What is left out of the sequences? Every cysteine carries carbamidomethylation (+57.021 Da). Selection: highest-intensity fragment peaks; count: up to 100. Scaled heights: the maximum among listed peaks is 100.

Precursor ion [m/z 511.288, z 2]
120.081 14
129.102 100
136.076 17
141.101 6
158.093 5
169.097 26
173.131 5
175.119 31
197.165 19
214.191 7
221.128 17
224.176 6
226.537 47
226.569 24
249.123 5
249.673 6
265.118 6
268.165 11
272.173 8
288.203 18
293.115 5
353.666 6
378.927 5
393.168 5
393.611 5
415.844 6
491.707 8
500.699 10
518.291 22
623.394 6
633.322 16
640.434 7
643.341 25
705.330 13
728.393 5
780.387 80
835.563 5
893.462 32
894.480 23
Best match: KIFDTEIR
How sure: 99%
Mods: none | Chemical formula: C46H76N12O14 | Calculated mass: 1020.5604 Da | Matched intensity: 35% | Bonds covered: 6 of 7 | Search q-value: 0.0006
Ion assignments:
120.08  imm F
158.09  y1-NH3
175.12  y1
214.19  a2
224.18  b2-H2O
288.20  y2
518.29  y4
633.32  y5
780.39  y6
893.46  y7

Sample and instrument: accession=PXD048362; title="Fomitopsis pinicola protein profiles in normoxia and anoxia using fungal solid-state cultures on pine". Sample source (organism): Fomitopsis pinicola. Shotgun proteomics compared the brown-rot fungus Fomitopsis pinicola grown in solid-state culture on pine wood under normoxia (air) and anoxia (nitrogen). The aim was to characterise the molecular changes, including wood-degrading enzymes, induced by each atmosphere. The peptides result from digestion with trypsin. What were the spectra measured on? Orbitrap Exploris 480.